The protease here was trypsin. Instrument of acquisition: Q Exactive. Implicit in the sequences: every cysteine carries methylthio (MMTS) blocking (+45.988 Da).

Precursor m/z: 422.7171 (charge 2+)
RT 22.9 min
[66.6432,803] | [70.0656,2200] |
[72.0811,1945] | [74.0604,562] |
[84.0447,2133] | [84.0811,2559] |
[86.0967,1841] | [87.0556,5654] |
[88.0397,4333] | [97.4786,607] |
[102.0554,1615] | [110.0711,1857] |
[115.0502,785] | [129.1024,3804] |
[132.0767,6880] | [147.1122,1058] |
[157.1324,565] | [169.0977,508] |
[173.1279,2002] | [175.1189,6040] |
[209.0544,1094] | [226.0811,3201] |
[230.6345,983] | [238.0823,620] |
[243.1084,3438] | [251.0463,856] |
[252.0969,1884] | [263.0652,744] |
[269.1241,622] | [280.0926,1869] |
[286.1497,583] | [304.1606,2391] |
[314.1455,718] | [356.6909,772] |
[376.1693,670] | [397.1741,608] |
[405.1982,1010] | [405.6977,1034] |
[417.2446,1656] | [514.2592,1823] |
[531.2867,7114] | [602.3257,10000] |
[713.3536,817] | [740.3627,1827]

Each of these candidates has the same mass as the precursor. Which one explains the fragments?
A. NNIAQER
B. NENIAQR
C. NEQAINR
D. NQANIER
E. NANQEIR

D; NQANIER. Matching the b and y ions to the spectrum gives 2 for A, 1 for B, 1 for C, 7 for D and 2 for E.

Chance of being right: 99%
Interpreted peaks: 84.0447 (Imm-E-H2O) | 86.0967 (Imm-L/I) | 87.0556 (a1) | 102.0554 (Imm-E) | 175.1189 (y1) | 226.0811 (b2-NH3) | 243.1084 (b2) | 286.1497 (a3) | 304.1606 (y2) | 314.1455 (b3) | 356.6909 (y6-H2O^2+) | 417.2446 (y3) | 514.2592 (y4-NH3) | 531.2867 (y4) | 602.3257 (y5) | 713.3536 (y6-NH3)